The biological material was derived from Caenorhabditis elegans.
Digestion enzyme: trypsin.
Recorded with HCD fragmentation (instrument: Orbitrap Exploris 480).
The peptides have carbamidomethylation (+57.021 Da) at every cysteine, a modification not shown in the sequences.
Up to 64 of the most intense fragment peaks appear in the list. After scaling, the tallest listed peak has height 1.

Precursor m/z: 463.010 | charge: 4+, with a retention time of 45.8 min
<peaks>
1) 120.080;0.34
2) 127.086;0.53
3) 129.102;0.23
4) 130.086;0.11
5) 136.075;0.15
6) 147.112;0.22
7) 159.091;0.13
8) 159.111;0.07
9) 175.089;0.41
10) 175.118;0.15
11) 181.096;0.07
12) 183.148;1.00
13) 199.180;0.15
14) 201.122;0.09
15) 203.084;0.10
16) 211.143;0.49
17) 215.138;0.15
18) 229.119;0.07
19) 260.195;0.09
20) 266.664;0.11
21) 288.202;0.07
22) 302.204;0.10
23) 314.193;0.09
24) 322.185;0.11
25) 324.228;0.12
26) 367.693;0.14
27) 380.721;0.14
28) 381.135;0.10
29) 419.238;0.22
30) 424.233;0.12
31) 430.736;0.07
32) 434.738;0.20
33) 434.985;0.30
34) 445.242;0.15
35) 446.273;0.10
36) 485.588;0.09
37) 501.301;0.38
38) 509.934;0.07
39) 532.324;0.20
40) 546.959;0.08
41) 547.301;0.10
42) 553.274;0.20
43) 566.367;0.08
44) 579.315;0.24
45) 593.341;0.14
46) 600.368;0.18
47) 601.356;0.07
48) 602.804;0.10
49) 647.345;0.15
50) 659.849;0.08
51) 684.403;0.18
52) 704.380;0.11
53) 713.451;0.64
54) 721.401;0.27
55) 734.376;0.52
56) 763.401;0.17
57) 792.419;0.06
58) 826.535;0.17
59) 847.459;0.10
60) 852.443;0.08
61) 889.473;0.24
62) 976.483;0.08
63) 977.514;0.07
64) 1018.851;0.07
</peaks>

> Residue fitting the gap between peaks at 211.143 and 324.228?
The gap is 113.085, which matches leucine or isoleucine (L/I), residue mass 113.084.

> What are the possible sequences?
1) IPIAHIVEEISSQEKR (0.99)

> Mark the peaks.
175.12: y1 +R
647.35: y5
734.38: y6 +S
367.69: y6^2+
847.46: y7 +I
424.23: y7^2+
553.27: y9^2+ +EE
602.80: y10^2+ +V
485.59: y12^3+ +HI
763.40: y13^2+ +A
546.96: y14^3+ +I
579.32: y15^3+ +P
434.74: y15^4+
211.14: b2 +IP
324.23: b3 +I
532.32: b5 +AH
266.66: b5^2+
183.15: a2
322.19: int. IAH
419.24: int. PIAH
434.99: y15^4+ isotope